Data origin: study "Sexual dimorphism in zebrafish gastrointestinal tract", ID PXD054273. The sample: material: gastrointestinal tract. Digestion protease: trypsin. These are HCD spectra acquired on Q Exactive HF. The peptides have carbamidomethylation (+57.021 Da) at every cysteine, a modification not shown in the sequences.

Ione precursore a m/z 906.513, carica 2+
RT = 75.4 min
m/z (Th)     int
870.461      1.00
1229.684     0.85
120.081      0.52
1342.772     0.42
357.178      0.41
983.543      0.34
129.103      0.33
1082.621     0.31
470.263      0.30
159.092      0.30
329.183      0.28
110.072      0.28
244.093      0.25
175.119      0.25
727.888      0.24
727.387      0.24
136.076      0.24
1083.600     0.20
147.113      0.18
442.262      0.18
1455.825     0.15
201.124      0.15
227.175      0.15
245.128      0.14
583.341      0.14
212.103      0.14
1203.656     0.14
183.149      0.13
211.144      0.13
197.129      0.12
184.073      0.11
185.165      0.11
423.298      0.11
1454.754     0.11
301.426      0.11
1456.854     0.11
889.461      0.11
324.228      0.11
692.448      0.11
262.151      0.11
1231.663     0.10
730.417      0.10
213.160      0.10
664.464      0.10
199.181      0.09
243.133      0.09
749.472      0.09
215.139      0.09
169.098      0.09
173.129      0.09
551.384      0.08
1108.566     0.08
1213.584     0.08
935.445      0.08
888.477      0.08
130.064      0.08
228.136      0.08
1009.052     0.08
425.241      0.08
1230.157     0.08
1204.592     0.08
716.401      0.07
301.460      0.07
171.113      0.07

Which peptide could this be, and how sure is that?
1. GADILIFVIPHQFVSR, probability 99%

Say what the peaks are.
imm. H = 110.072, imm. F = 120.081, y(1) = 175.119, internal IP-CO = 183.149, internal VI-CO = 185.165, internal IL-CO = 199.181, internal IP = 211.144, internal VI = 213.160, internal IL = 227.175, b(3) = 244.093, y(2)-NH3 = 245.128, y(2) = 262.151, a(4) = 329.183, b(4) = 357.178, b(5) = 470.263, b(6) = 583.341, b(7) = 730.417, y(7) = 870.461, y(8) = 983.543, y(9) = 1082.621, y(10) = 1229.684, y(11) = 1342.772

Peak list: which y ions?
y1, y2, y7, y8, y9, y10 and y11.

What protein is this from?
Glycerol-3-phosphate dehydrogenase [NAD(+)] (gpd1b, Q7T1E0), residues 85 to 100.